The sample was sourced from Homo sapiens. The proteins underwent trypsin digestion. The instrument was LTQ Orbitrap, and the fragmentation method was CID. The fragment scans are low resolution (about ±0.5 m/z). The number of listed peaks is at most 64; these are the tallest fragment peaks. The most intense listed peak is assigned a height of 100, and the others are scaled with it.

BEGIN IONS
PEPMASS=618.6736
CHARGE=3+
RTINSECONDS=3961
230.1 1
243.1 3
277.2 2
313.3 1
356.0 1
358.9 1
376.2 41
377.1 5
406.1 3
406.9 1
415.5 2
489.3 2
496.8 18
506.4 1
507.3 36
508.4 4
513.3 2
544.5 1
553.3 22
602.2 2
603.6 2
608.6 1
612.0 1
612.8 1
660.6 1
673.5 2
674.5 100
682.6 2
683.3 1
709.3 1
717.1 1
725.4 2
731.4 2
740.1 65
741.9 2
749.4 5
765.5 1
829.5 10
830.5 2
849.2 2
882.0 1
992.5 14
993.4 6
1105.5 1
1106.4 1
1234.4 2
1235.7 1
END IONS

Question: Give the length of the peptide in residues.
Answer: It has 11 residues.

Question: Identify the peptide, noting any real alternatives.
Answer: [+229.1629]-ENNELYLELMK[+229.1629], 99%

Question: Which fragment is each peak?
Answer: 376.2 [y1], 377.1 [y1 M+1], 406.1 [b5-H2O++], 415.5 [b5++], 489.3 [y2-H2O], 496.8 [b6++], 507.3 [y2], 508.4 [y2 M+1], 553.3 [b7++], 602.2 [y3-H2O], 674.5 [b9++], 740.1 [b10++], 749.4 [y4], 829.5 [b5], 830.5 [b5 M+1], 992.5 [b6], 993.4 [b6 M+1]